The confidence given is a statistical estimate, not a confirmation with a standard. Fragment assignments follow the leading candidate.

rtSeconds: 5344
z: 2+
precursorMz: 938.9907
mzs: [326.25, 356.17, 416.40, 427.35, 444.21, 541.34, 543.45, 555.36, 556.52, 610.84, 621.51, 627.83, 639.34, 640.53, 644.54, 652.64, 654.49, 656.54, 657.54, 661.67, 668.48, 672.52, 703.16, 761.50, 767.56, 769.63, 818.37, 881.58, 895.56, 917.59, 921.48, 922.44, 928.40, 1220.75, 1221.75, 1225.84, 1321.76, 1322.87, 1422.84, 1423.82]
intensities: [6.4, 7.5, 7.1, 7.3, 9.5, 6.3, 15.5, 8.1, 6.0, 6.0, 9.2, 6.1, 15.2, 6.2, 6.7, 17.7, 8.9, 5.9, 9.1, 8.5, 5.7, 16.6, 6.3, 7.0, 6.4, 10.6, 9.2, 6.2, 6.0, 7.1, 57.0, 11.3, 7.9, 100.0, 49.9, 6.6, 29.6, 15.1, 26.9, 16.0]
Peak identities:
  555.36 y5
  652.64 y6
  881.58 y8
  1220.75 y11
  610.84 y11²⁺
  1321.76 y12
  661.67 y12²⁺
  1422.84 y13
  761.50 y14²⁺
  818.37 y15²⁺
  356.17 b3
  657.54 b6
  1225.84 b11
  703.16 y13-H2O²⁺
  639.34 b6-H2O
  427.35 a4
  640.53 b6-H2O isotope
  1221.75 y11 isotope
  1423.82 y13 isotope
Rank 1: LEIVTTPNQDNPLTEGK[+8.0142]
Assignment confidence: favoured
Lower-ranked matches: LEIVTTPNQDNPITEGK[+8.0142] (outside chance)
The I/L forms fit the peaks equally well.
Measured neutral mass: 1875.967 Da

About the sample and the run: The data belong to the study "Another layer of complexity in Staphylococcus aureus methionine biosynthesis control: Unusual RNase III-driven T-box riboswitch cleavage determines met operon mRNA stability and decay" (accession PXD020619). This sample is of Staphylococcus aureus subsp. aureus str. Newman origin. The protease here was trypsin. Fragmentation mode: CID. Expect fragment mass errors of up to 0.5 m/z.